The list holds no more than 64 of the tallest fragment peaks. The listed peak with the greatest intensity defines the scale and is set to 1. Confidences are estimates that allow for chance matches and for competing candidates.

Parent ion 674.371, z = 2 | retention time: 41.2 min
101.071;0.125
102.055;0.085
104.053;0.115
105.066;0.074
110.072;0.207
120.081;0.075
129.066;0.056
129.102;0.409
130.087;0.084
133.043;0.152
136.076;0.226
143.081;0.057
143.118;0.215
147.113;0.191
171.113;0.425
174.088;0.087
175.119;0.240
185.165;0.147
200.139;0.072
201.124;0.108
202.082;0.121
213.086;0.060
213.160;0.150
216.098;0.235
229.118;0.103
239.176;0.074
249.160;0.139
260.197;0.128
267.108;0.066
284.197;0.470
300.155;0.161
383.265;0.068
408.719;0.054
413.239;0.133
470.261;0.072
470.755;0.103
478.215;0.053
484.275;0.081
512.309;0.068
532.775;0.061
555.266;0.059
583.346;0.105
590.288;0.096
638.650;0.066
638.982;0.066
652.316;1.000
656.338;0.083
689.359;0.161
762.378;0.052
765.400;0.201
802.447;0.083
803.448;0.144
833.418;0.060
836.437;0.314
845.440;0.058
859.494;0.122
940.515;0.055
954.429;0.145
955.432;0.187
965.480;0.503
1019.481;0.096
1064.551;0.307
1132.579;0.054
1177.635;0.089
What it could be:
#1 AVIVEALPHNER (near certain)
Chemical formula: C59H98N18O18; Calculated monoisotopic mass: 1346.7306 Da; Explained intensity: 54%; Cleavages seen: 8 of 11; Precursor neutral mass: 1346.727 Da; Stretches of unproven order: A1-V2, H9-E11
Assignments: 175.119 (y1), 555.266 (y4), 652.316 (y5), 765.400 (y6), 836.437 (y7), 965.480 (y8), 1064.551 (y9), 532.775 (y9++), 1177.635 (y10), 171.113 (b2), 284.197 (b3), 383.265 (b4), 512.309 (b5), 583.346 (b6), 143.118 (a2), 185.165 (VI-CO internal), 201.124 (VE-CO internal), 213.160 (VI internal), 229.118 (VE internal), 300.155 (VEA internal), 413.239 (IVEA internal), 102.055 (immonium E), 110.072 (immonium H)
Further peaks fit a co-eluting peptide: YLEHLVASQER (2+, m/z 672.85): 590.288 (y5), 656.338 (b5), 689.359 (y6), 802.447 (y7)

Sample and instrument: The sample was taken from Giardia lamblia ATCC 50803. Sample details: material: trophozoite cells; medium: TYI-S-33; strain: WB-C6; genotype: parental, metronidazole sensitive. Protein cleavage by trypsin. Precursors were fragmented using HCD; instrument: Q Exactive Plus.